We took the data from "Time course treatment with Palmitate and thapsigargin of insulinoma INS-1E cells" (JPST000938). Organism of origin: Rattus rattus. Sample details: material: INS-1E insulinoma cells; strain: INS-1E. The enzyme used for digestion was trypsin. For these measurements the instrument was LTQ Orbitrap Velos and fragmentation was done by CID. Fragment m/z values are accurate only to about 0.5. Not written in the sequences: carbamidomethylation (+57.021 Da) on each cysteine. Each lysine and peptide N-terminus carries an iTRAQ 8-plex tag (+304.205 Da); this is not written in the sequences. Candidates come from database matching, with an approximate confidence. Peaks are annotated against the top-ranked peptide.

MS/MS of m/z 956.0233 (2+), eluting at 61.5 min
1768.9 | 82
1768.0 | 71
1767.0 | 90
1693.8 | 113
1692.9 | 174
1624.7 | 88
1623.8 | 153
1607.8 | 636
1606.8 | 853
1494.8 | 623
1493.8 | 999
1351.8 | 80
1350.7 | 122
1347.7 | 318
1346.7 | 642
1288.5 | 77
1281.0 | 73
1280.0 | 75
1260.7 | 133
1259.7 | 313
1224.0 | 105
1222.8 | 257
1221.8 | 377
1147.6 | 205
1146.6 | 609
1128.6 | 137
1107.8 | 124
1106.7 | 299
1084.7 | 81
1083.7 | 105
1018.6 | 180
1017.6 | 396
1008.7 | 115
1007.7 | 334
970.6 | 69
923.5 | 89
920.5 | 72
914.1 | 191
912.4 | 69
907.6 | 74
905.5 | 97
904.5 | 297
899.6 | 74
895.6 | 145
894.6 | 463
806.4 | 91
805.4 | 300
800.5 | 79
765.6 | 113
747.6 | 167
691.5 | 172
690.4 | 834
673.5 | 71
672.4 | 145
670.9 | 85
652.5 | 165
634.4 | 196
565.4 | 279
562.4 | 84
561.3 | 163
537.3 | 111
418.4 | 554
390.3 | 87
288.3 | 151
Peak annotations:
y(2): 288.3
y(5): 561.3
y(6): 690.4
y(7): 805.4
y(8): 904.5
y(9): 1017.6
y(10): 1146.6
y(11): 1259.7
y(12): 1346.7
y(13): 1493.8
b(1): 418.4
b(2): 565.4
b(3): 652.5
b(4): 765.6
b(5): 894.6
b(6): 1007.7
b(7): 1106.7
b(8): 1221.8
b(9): 1350.7
b(12): 1623.8
y(6)-H2O: 672.4
y(10)-H2O: 1128.6
b(3)-H2O: 634.4
a(1): 390.3
a(2): 537.3
b(4)-H2O or y(13)++: 747.6
y(6) 13C: 691.5
y(7) 13C: 806.4
b(5) 13C: 895.6
y(8) 13C: 905.5
b(6) 13C: 1008.7
y(9) 13C: 1018.6
b(7) 13C: 1107.8
y(10) 13C: 1147.6
b(8) 13C: 1222.8
y(11) 13C: 1260.7
y(12) 13C: 1347.7
b(9) 13C: 1351.8
b(12) 13C: 1624.7
Assignment: LFSIELVDESGEIR (confident, 99%)
PTMs: only the fixed ones
Molecular formula: C78[13C]7H139N20[15N]O28
Theoretical neutral mass: 1910.0304 Da
Precursor mass error: +0.9 ppm
Matched intensity: 72%
Neutral mass: 1910.032 Da